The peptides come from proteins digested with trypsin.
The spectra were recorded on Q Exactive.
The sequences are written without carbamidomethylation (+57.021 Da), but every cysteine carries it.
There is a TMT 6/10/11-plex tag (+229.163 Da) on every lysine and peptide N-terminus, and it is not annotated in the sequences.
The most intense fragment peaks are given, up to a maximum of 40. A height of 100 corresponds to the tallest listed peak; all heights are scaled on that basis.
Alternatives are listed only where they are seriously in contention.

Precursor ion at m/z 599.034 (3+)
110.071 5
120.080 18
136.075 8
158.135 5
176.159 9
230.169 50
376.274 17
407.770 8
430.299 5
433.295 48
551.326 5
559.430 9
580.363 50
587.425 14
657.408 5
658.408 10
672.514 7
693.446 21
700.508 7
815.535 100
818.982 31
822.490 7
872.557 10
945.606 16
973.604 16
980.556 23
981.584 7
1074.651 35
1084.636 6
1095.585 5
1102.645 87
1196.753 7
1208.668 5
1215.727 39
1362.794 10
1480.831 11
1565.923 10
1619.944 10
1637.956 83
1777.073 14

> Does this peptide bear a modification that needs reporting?
None to report.

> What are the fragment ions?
[(815.54, "b3"), (1102.65, "b6"), (580.36, "y3"), (230.17, "cleaved tag"), (433.30, "y2"), (1215.73, "b7"), (1074.65, "a6"), (980.56, "y7"), (693.45, "y4"), (120.08, "Imm-F"), (376.27, "y1"), (973.60, "b5"), (945.61, "a5"), (587.43, "b1"), (1362.79, "b8"), (872.56, "b4"), (559.43, "a1"), (672.51, "a2"), (822.49, "y5"), (700.51, "b2"), (1084.64, "b6-H2O"), (1095.59, "y8"), (1208.67, "y9")]

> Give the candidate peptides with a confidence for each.
KLDGTELFGK
Match confidence: secure

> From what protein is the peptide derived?
RRM domain-containing protein (NEMVEDRAFT_v1g85456, A7RL13), residues 160 to 169.